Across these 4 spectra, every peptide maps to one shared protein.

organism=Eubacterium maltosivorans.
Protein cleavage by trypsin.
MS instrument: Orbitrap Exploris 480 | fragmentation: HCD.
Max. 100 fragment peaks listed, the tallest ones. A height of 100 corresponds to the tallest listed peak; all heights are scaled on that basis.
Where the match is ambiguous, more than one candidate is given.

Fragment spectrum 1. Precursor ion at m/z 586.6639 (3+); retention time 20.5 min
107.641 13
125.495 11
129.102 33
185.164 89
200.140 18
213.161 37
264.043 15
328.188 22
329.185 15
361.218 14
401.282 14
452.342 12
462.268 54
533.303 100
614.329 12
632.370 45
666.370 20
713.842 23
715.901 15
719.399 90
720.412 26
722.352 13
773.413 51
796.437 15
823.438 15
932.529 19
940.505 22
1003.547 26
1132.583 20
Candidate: IVDVAKEANVSVATVSR
Estimated confidence: 99%
Peaks accounted for: 185.164 a(2); 200.140 int. AK; 213.161 b(2); 328.188 b(3); 361.218 y(3); 462.268 y(4); 533.303 y(5); 632.370 y(6); 666.370 y(13) 2+; 715.901 y(14) 2+; 719.399 y(7); 773.413 y(15) 2+; 932.529 y(9); 940.505 b(9); 1003.547 y(10); 1132.583 y(11)

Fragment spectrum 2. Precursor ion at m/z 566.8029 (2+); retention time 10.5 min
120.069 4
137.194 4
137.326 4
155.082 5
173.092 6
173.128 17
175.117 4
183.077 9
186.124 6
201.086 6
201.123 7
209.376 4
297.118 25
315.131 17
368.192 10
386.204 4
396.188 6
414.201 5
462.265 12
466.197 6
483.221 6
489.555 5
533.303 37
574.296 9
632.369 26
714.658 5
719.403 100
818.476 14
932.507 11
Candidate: EANVSVATVSR
Estimated confidence: 99%
Peaks accounted for: 173.092 a(2); 173.128 int. TV-CO; 175.117 y(1); 183.077 b(2)-H2O; 201.086 b(2); 201.123 int. TV; 297.118 b(3)-H2O; 315.131 b(3); 386.204 a(4); 396.188 b(4)-H2O; 414.201 b(4); 462.265 y(4); 483.221 b(5)-H2O; 533.303 y(5); 632.369 y(6); 719.403 y(7); 818.476 y(8); 932.507 y(9)

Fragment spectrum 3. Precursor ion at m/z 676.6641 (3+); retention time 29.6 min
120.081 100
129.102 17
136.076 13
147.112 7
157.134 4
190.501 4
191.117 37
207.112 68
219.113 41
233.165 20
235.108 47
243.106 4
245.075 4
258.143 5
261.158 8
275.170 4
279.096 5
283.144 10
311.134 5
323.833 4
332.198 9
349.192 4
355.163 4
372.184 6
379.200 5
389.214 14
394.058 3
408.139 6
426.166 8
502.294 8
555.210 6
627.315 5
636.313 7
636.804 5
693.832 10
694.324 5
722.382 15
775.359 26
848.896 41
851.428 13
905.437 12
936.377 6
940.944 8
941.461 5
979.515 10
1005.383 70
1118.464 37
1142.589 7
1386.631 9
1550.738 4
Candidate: FAIFYDEYKEGYINQK
Estimated confidence: 99%
Peaks accounted for: 120.081 imm. F; 129.102 y(1)-H2O; 136.076 imm. Y; 147.112 y(1); 191.117 a(2); 219.113 b(2); 233.165 int. IF-CO; 243.106 int. NQ; 245.075 int. DE; 258.143 y(2)-NH3; 261.158 int. IF; 275.170 y(2); 279.096 int. YD; 332.198 b(3); 372.184 y(3)-NH3; 389.214 y(3); 408.139 int. YDE; 426.166 int. FYD; 502.294 y(4); 555.210 int. FYDE; 627.315 y(10)-H2O 2+; 636.313 y(10) 2+; 693.832 y(11) 2+; 722.382 y(6); 775.359 y(12) 2+; 848.896 y(13) 2+; 851.428 y(7); 905.437 y(14) 2+; 940.944 y(15) 2+; 979.515 y(8); 1142.589 y(9); 1386.631 y(11)

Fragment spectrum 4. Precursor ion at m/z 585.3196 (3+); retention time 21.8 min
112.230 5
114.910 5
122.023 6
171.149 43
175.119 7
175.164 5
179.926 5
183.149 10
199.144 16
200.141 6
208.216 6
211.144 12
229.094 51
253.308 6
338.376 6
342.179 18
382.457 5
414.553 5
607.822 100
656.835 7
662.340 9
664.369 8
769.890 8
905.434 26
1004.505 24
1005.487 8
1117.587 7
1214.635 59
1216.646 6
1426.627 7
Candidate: VVNNIPLVNEETKER
Estimated confidence: 99%
Peaks accounted for: 171.149 a(2); 175.119 y(1); 183.149 int. IP-CO; 199.144 b(2); 211.144 int. IP; 229.094 int. NN; 342.179 int. NNI; 607.822 y(10) 2+; 662.340 y(5); 664.369 y(11) 2+; 769.890 y(13)-NH3 2+; 905.434 y(7); 1004.505 y(8); 1117.587 y(9); 1214.635 y(10)

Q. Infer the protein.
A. LacI family transcriptional regulator (CPZ25_001705, A0A4V1GLK2).

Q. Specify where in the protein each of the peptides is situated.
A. IVDVAKEANVSVATVSR (5-21), EANVSVATVSR (11-21), VVNNIPLVNEETKER (22-36), FAIFYDEYKEGYINQK (180-195).

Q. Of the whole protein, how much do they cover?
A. 48 of 337 amino acid residues (14%).